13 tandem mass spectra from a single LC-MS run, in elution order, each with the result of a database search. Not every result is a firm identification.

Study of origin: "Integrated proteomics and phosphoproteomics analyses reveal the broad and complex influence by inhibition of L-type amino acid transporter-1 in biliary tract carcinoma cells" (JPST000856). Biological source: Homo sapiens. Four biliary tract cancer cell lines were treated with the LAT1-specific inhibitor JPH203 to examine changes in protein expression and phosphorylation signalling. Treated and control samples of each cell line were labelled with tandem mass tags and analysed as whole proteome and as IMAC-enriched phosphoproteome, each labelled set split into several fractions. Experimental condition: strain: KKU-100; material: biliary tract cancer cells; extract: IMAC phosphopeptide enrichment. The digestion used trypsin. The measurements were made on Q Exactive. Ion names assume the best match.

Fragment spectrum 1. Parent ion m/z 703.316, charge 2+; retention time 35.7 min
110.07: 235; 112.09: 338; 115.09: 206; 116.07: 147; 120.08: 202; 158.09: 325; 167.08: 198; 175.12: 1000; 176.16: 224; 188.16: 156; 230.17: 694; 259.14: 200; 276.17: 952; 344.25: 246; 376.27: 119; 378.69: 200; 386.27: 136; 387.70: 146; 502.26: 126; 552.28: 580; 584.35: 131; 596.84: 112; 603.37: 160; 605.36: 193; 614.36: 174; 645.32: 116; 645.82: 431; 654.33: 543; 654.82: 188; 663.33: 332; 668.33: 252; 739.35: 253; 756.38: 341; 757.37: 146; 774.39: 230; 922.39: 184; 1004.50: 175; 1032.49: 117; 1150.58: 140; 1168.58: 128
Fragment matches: 112.09 = immonium R-NH3 | 120.08 = immonium F | 158.09 = y1-NH3 | 175.12 = y1 | 230.17 = intact tag | 259.14 = y2-NH3 | 276.17 = y2 | 378.69 = b5-H3PO4(2+) | 386.27 = b1 | 552.28 = y4 | 654.33 = prec-H3PO4(2+) | 756.38 = b5-H3PO4 | 922.39 = y8-H3PO4 | 1032.49 = b7-H3PO4
Best match: [+229.1629]-RGS[+79.9663]EDFETR
Confidence: 0.90

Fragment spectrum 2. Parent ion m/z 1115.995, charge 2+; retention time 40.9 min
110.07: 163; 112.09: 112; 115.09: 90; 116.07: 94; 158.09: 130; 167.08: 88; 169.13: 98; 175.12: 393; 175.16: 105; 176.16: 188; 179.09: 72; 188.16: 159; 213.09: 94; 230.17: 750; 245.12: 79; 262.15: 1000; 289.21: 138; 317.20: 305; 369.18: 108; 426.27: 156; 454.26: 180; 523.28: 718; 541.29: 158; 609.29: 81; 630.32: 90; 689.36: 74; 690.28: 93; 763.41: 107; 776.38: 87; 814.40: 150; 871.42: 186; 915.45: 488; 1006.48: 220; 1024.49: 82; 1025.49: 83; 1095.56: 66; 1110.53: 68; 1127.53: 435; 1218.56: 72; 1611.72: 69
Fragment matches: 110.07 = immonium H | 112.09 = immonium R-NH3 | 158.09 = y1-NH3 | 175.12 = y1 | 213.09 = int. PD | 230.17 = intact tag | 245.12 = y2-NH3 | 262.15 = y2 | 289.21 = a1 | 317.20 = b1 | 369.18 = int. PVGD | 426.27 = a2 | 454.26 = b2 | 523.28 = b3-H2O | 541.29 = b3 | 630.32 = y6 | 814.40 = y8 | 915.45 = y9 | 1006.48 = b8-H3PO4 | 1127.53 = y11 | 1218.56 = b10-H3PO4
Best match: [+229.1629]-SHSPSS[+79.9663]PDPDTPSPVGDSR
Confidence: 0.50
Alternatives: [+229.1629]-SHSPS[+79.9663]SPDPDTPSPVGDSR 0.45
Positional isomers that this scan does not fully resolve.

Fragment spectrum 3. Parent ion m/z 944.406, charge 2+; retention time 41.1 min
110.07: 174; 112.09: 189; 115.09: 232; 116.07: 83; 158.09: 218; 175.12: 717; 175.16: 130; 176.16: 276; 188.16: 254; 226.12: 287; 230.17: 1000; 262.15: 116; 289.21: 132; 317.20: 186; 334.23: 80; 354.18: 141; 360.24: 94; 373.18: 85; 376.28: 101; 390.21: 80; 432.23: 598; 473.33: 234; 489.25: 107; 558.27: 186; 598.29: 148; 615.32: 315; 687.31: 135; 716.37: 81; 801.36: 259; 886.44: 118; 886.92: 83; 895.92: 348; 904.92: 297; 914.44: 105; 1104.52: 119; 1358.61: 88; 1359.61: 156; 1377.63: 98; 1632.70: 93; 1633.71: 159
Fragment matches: 112.09 = immonium R-NH3 | 158.09 = y1-NH3 | 175.12 = y1 | 226.12 = int. PQ | 230.17 = intact tag | 262.15 = y2 | 289.21 = a1 | 317.20 = b1 | 354.18 = int. PQQ | 373.18 = y3-NH3 | 390.21 = y3 | 432.23 = b2 | 489.25 = b3 | 558.27 = b4-H3PO4 | 598.29 = y5-NH3 | 615.32 = y5 | 687.31 = b5-H3PO4 | 716.37 = y6 | 801.36 = b6-H3PO4 | 914.44 = b7-H3PO4 | 1358.61 = y12-H3PO4
Best match: [+229.1629]-SDGS[+79.9663]ENLC[+57.0215]TPQQSR
Confidence: 0.99

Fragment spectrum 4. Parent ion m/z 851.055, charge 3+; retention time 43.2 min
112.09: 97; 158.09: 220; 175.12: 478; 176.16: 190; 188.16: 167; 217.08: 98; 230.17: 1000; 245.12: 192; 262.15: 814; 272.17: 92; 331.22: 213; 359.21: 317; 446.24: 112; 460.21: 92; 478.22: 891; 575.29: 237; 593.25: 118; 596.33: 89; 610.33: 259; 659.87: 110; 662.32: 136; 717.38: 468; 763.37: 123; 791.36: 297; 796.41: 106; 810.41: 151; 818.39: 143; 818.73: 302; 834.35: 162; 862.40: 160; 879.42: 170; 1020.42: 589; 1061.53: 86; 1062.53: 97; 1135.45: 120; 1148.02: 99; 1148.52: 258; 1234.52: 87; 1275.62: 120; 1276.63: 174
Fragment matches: 112.09 = immonium R-NH3 | 158.09 = y1-NH3 | 175.12 = y1 | 217.08 = int. SE | 230.17 = intact tag | 245.12 = y2-NH3 | 262.15 = y2 | 331.22 = a1 | 359.21 = b1 | 446.24 = b2 | 460.21 = y4-H2O | 478.22 = y4 | 575.29 = b3 | 593.25 = y5 | 610.33 = b7(2+) | 659.87 = b8(2+) | 662.32 = b4 | 717.38 = b9(2+) | 763.37 = a5 | 791.36 = b5 | 810.41 = b11(2+) | 818.39 = prec-H3PO4(3+) | 818.73 = prec-H3PO4(3+) iso1 | 834.35 = y8-H3PO4 | 862.40 = b6 | 1020.42 = y10-H3PO4 | 1135.45 = y11-H3PO4 | 1234.52 = y12-H3PO4
Best match: [+229.1629]-ESESEAK[+229.1629]VDGETAS[+79.9663]DSESR
Confidence: 0.65
Alternatives: [+229.1629]-ESESEAK[+229.1629]VDGET[+79.9663]ASDSESR 0.35
Positional isomers that this scan does not fully resolve.

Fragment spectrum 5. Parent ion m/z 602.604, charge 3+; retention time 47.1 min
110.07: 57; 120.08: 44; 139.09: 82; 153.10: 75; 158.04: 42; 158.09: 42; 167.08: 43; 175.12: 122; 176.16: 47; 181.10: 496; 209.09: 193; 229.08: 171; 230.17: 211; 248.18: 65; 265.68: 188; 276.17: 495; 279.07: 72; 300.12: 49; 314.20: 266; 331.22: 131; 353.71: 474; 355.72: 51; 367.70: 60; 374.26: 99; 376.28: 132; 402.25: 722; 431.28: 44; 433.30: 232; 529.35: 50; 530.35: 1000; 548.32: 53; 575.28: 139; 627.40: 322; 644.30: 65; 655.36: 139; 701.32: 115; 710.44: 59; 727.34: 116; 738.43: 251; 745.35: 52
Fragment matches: 158.09 = y1-NH3 | 175.12 = y1 | 230.17 = intact tag | 276.17 = y2 | 300.12 = int. PSD | 331.22 = b1 | 374.26 = a2 | 402.25 = b2 | 575.28 = y5 | 644.30 = y6-H3PO4 | 655.36 = b5-H3PO4 | 745.35 = y7-H3PO4
Best match: [+229.1629]-TAPSS[+79.9663]PLTS[+79.9663]PSDTR
Confidence: 0.80
Alternatives: [+229.1629]-TAPS[+79.9663]SPLTS[+79.9663]PSDTR 0.15
Positional isomers that this scan does not fully resolve.

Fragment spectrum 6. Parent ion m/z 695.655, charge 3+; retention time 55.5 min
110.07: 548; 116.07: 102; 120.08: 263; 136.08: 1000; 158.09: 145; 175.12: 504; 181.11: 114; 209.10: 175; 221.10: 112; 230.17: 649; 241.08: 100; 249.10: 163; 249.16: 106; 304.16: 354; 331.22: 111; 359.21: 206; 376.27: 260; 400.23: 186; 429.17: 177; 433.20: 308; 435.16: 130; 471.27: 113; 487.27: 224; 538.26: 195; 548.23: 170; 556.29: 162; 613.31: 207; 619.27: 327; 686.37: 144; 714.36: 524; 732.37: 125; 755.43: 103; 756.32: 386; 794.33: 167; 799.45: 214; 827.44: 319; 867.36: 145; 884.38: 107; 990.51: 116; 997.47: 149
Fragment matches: 110.07 = immonium H | 136.08 = immonium Y | 158.09 = y1-NH3 | 175.12 = y1 | 181.11 = int. HA-CO | 209.10 = int. HA | 230.17 = intact tag | 304.16 = y2 | 331.22 = a1 | 359.21 = b1 | 433.20 = y3 | 487.27 = b2 | 548.23 = y4 | 556.29 = b3-H3PO4 | 613.31 = b4-H3PO4 | 619.27 = y5 | 714.36 = b5-H3PO4 | 756.32 = y6 | 794.33 = b5-H2O | 827.44 = b6-H3PO4 | 867.36 = y7-NH3 | 884.38 = y7 | 990.51 = b7-H3PO4 | 997.47 = y8
Best match: [+229.1629]-EQS[+79.9663]GTIYLQHADEER
Confidence: 0.80
Alternatives: [+229.1629]-EQSGT[+79.9663]IYLQHADEER 0.10; [+229.1629]-EQSGTIY[+79.9663]LQHADEER 0.10
Positional isomers that this scan does not fully resolve.

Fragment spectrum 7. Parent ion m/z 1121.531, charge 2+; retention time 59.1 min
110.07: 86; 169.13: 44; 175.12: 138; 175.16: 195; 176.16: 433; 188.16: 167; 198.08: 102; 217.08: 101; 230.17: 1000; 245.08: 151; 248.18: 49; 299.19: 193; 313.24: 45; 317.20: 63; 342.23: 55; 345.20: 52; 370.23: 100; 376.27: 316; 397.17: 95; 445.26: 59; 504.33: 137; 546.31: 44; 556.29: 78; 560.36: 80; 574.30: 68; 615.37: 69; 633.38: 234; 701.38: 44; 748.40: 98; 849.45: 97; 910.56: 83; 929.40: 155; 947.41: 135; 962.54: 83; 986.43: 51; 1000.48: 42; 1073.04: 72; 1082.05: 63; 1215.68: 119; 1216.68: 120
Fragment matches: 230.17 = intact tag | 370.23 = b2-H3PO4 | 376.27 = y1 | 397.17 = b1 | 504.33 = y2 | 556.29 = b4-H3PO4 | 615.37 = y3-H2O | 633.38 = y3 | 748.40 = y4 | 849.45 = y5 | 929.40 = b7-H3PO4 | 962.54 = y6 | 986.43 = b8-H3PO4 | 1215.68 = y9 | 1216.68 = y9 iso1
Best match: [+229.1629]-S[+79.9663]AGEEEDGPVLTDEQK[+229.1629]
Confidence: 0.99

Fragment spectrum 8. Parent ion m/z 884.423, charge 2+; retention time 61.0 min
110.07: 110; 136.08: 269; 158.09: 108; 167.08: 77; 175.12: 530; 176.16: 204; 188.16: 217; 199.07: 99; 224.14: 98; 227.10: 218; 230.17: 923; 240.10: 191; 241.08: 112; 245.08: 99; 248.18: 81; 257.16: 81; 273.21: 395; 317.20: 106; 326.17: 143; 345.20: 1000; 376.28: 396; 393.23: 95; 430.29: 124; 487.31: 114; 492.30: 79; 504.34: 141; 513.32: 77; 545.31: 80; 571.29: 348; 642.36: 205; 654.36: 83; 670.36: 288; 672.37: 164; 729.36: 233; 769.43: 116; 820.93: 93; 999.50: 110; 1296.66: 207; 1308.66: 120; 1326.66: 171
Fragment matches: 158.09 = y1-NH3 | 175.12 = y1 | 230.17 = intact tag | 257.16 = y2-NH3 | 317.20 = a1 | 326.17 = int. PEV | 345.20 = b1 | 571.29 = b3 | 670.36 = b4 | 672.37 = y6-H3PO4 | 769.43 = b5
Best match: [+229.1629]-DPEVVNDES[+79.9663]SLVR
Confidence: 0.55
Alternatives: [+229.1629]-DPEVVNDESS[+79.9663]LVR 0.40
Positional isomers that this scan does not fully resolve.

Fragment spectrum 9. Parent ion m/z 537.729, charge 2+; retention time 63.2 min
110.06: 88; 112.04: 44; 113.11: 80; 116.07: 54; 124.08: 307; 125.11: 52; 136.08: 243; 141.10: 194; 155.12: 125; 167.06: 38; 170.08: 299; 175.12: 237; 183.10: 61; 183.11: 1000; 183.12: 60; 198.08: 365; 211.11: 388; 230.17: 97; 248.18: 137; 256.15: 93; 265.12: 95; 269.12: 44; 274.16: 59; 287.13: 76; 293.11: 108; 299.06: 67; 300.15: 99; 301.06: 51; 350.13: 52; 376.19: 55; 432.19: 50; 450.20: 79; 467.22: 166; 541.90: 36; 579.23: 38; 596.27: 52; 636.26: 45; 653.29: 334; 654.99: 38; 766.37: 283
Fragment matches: 136.08 = immonium Y | 175.12 = y1 | 211.11 = b2-H3PO4 | 287.13 = y2-NH3 | 300.15 = int. LGE | 350.13 = int. GEY | 450.20 = y3-NH3 | 467.22 = y3 | 596.27 = y4 | 636.26 = y5-NH3 | 653.29 = y5 | 766.37 = y6
Best match: [+42.0106]-S[+79.9663]VLGEYER
Confidence: 0.99

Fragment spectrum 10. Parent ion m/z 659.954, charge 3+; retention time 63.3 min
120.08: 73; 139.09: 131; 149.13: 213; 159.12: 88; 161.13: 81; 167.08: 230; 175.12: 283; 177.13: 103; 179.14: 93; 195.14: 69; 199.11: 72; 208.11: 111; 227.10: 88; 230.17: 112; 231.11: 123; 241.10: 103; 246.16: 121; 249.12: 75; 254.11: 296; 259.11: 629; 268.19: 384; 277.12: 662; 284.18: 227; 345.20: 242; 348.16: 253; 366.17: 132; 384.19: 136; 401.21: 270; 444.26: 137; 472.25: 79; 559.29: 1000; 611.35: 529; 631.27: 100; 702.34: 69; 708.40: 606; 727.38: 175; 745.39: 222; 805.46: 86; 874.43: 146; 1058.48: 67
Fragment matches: 120.08 = immonium F | 175.12 = y1 | 230.17 = intact tag | 246.16 = y2 | 345.20 = b1 | 366.17 = y6-NH3(2+) | 472.25 = y4 | 631.27 = b4-H3PO4
Best match: [+229.1629]-DC[+57.0215]GS[+79.9663]VSTVDEFPEAR
Confidence: 0.55
Alternatives: [+229.1629]-DC[+57.0215]GSVS[+79.9663]TVDEFPEAR 0.25; [+229.1629]-DC[+57.0215]GSVST[+79.9663]VDEFPEAR 0.10
Positional isomers that this scan does not fully resolve.

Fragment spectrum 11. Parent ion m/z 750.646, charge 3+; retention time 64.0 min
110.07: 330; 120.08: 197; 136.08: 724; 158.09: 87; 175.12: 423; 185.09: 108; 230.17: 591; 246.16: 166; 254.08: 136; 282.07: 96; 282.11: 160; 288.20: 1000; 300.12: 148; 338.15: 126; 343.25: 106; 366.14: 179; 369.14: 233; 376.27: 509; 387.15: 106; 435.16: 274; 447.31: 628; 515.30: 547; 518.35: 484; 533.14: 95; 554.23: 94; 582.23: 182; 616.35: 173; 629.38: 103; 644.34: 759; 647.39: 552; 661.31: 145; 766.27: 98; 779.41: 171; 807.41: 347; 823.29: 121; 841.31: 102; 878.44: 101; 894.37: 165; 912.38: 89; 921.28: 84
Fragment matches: 110.07 = immonium H | 120.08 = immonium F | 230.17 = intact tag | 338.15 = a3 | 366.14 = b3 | 376.27 = y1 | 435.16 = b4-H3PO4 | 447.31 = y2 | 518.35 = y3 | 533.14 = b4 | 582.23 = b5-H3PO4 | 629.38 = y4-H2O | 647.39 = y4 | 841.31 = b8-H3PO4 | 921.28 = b8-H2O
Best match: [+42.0106]-ADHS[+79.9663]FSDGVPS[+79.9663]DSVEAAK[+229.1629]
Confidence: 0.45
Alternatives: [+42.0106]-ADHS[+79.9663]FSDGVPSDS[+79.9663]VEAAK[+229.1629] 0.30; [+42.0106]-ADHS[+79.9663]FS[+79.9663]DGVPSDSVEAAK[+229.1629] 0.10
Positional isomers that this scan does not fully resolve.

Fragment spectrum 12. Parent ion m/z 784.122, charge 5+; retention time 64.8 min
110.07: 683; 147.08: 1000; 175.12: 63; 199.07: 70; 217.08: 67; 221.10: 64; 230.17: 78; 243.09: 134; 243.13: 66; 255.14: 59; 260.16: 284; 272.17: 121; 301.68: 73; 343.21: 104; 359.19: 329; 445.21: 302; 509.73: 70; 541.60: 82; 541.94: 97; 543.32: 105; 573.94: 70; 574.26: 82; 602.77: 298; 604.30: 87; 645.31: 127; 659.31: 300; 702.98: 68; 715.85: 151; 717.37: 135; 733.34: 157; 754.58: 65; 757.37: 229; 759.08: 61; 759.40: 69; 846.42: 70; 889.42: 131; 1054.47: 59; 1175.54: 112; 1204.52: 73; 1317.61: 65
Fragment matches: 110.07 = immonium H | 147.08 = y1 | 199.07 = int. SE-H2O | 217.08 = int. SE | 230.17 = intact tag | 243.13 = y2-NH3 | 260.16 = y2 | 301.68 = b3(2+) | 359.19 = b4(2+) | 445.21 = b6(2+) | 509.73 = b7(2+) | 602.77 = b9(2+) | 659.31 = b10(2+) | 715.85 = b11(2+) | 717.37 = b4 | 757.37 = b5-NH3 | 889.42 = b6 | 1204.52 = b9 | 1317.61 = b10
Best match: [+229.1629]-TRDDGDEEGLLT[+79.9663]HSEEELEHS[+79.9663]QDTDADDGALQ
Confidence: 0.30
Alternatives: [+229.1629]-TRDDGDEEGLLT[+79.9663]HS[+79.9663]EEELEHSQDTDADDGALQ 0.25; [+229.1629]-TRDDGDEEGLLT[+79.9663]HSEEELEHSQDT[+79.9663]DADDGALQ 0.20; [+229.1629]-TRDDGDEEGLLTHS[+79.9663]EEELEHS[+79.9663]QDTDADDGALQ 0.05
Positional isomers that this scan does not fully resolve.

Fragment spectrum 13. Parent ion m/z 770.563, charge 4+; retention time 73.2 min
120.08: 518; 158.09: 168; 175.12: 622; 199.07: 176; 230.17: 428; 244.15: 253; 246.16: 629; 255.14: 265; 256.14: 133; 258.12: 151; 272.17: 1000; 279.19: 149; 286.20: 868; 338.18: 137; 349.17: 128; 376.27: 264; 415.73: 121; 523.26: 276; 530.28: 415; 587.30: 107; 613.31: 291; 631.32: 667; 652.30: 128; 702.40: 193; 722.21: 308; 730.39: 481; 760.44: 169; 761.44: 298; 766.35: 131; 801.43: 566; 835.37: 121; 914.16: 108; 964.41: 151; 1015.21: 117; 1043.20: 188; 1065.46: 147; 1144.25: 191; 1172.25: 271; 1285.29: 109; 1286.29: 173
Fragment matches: 120.08 = immonium F | 158.09 = y1-NH3 | 175.12 = y1 | 230.17 = intact tag | 338.18 = y2 | 523.26 = y4 | 530.28 = b3 | 613.31 = b4-H2O | 631.32 = b4 | 652.30 = y5 | 702.40 = a5 | 730.39 = b5 | 766.35 = y7 | 801.43 = b6 | 835.37 = y8-H3PO4 | 964.41 = y9-H3PO4 | 1065.46 = y10-H3PO4
Best match: [+229.1629]-GQDTVAIEGFT[+79.9663]DEEDTES[+79.9663]GGEGQYR
Confidence: 0.95